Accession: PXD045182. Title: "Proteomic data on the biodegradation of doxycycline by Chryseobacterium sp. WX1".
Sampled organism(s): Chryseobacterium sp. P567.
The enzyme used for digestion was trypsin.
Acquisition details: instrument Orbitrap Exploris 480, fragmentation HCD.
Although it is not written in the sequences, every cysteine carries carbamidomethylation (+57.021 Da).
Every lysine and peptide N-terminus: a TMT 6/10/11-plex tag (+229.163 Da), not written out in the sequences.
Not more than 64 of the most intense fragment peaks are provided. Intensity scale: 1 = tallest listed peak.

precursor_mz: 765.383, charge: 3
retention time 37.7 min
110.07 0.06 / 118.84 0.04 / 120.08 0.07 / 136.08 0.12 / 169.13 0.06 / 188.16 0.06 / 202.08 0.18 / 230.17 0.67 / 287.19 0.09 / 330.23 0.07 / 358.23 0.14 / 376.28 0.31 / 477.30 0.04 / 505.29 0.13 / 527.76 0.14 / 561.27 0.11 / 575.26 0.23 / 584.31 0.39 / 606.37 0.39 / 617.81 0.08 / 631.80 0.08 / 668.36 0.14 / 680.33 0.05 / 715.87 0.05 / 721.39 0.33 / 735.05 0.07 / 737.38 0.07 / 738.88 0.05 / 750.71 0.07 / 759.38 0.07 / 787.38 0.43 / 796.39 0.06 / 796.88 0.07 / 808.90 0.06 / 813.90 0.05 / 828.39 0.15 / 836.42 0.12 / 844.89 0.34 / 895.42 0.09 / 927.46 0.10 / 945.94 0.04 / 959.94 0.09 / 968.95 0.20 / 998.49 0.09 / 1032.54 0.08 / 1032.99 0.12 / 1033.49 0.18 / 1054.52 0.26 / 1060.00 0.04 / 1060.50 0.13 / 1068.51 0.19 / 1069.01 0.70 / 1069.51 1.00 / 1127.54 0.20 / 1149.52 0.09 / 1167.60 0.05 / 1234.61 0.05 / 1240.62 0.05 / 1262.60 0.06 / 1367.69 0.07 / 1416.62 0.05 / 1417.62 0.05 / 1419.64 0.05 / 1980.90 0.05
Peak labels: no ion series assigned
Possible peptides: not identified